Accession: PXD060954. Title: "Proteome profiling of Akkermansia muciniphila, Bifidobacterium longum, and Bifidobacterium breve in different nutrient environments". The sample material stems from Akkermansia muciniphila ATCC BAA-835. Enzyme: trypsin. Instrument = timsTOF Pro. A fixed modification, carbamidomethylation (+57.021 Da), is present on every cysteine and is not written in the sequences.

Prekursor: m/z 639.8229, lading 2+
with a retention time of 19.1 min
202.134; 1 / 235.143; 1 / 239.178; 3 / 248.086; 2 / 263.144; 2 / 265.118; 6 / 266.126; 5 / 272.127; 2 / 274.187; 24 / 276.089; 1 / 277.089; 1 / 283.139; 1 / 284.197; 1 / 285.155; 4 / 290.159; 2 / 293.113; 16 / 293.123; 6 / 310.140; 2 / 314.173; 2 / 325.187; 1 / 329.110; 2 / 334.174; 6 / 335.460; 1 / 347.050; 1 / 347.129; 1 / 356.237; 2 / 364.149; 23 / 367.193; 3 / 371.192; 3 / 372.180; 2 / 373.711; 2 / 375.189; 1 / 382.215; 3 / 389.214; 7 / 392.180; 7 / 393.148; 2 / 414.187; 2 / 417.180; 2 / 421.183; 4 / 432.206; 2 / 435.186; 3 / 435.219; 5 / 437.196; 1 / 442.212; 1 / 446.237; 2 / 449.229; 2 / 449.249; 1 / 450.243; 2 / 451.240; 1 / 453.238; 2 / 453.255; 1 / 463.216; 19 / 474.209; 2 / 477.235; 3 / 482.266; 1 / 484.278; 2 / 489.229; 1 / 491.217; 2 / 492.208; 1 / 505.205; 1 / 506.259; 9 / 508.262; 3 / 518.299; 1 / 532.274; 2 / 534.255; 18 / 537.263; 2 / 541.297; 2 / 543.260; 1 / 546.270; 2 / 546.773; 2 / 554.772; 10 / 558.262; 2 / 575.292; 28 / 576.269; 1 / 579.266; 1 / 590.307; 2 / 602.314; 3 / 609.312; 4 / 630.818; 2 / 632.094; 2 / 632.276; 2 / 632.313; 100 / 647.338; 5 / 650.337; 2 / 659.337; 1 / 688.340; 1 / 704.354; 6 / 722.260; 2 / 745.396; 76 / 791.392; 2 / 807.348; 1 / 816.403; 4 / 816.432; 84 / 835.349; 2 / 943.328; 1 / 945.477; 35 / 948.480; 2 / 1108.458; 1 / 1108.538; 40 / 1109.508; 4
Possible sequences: {"AVYEALGWDVR": "high, 99%"}
Monoisotopic mass: 1277.6404 Da | Bonds covered: 8 of 10 | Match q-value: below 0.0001 | Protein's organism: Akkermansia muciniphila | Order not fixed by the main ion series: A1-V2, V10-R11
Explained peaks: {"internal-YE-CO": 265.118, "y2+": 274.187, "internal-YE": 293.113, "b3+": 334.174, "internal-YEA": 364.149, "internal-EALG": 371.192, "y3+": 389.214, "internal-VYE": 392.180, "a4+": 435.219, "b4+": 463.216, "internal-YEAL": 477.235, "a5+": 506.259, "b5+": 534.255, "y9++": 554.772, "y4-NH3+": 558.262, "y4+": 575.292, "prec-H2O++": 630.818, "y5+": 632.313, "b6+": 647.338, "b7+": 704.354, "y6+": 745.396, "y7+": 816.432, "y8+": 945.477, "y9+": 1108.538}